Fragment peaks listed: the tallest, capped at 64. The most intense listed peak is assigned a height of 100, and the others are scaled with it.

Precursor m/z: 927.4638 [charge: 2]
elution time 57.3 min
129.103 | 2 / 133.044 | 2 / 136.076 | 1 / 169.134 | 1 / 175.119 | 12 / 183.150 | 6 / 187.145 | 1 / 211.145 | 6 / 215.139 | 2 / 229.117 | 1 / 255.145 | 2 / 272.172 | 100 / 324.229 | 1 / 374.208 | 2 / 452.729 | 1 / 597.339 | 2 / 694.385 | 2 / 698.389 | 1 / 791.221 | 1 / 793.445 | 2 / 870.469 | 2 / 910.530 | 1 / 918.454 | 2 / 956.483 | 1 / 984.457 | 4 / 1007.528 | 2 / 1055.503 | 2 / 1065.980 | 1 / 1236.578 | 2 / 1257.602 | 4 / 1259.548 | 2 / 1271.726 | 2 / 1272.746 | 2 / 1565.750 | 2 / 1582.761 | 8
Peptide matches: {"LPIYMDNHATTPLDPR": 0.99}
Modifications: none | Monoisotopic mass: 1852.9142 Da | Bonds covered: 9 of 15 | Source protein: Cysteine desulfurase IscS (iscS, Q1D2G6) | Protein positions: 8-23 | Organism: Myxococcus xanthus | Neutral mass: 1852.913 Da
Assigned peaks: imm Y = 136.08; y1 = 175.12; a2 = 183.15; b2 = 211.15; internal-LD = 229.12; y2-NH3 = 255.15; y2 = 272.17; b3 = 324.23; internal-PIY = 374.21; y5 = 597.34; y6 = 698.39; y8 = 870.47; precursor-H2O^2 = 918.45; b8 = 984.46; y9 = 1007.53; b9 = 1055.50; b11 = 1257.60; b14-NH3 = 1565.75; b14 = 1582.76

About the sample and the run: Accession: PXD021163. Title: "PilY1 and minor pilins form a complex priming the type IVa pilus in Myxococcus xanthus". The sample comes from Myxococcus xanthus DK 1622. enzyme=trypsin. The instrument used was Q Exactive.